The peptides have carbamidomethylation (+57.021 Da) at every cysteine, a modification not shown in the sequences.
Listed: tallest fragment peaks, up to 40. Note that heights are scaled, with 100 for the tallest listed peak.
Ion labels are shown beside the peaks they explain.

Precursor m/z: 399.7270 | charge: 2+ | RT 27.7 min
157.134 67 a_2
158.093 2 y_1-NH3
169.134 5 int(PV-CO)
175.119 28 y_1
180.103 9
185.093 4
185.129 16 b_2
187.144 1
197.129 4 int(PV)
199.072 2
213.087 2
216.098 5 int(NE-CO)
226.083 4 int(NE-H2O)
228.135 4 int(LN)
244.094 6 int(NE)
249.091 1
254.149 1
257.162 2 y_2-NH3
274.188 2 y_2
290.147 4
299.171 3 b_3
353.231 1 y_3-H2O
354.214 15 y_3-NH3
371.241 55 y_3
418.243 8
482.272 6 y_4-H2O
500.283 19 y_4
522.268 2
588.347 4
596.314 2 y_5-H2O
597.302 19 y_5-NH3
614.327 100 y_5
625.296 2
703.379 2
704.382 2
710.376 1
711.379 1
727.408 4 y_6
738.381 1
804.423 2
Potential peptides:
1. ALNEPVR (secure, 99%)
Modifications: none | Formula: C34H59N11O11 | Theoretical neutral mass: 797.4396 Da | Matched intensity: 89% | Cleavages seen: 6 of 6 | Order not shown by the fragments: none
Probable second peptide in the scan: LM[Oxidation]ETDGLKDR (3+, m/z 398.53): y_2 290.147, y_3 418.243, y_5 588.347, y_6 703.379, y_7 804.423

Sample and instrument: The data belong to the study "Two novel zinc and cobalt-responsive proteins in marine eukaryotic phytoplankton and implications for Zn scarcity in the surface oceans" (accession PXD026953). Sample conditions: organism: Thalassiosira pseudonana; strain: CCMP1335; material: whole cells; treatment: cobalt added (no zinc); time: log phase; medium: EDTA-buffered trace metal seawater medium. Enzyme: trypsin. Instrument for these spectra: Q Exactive.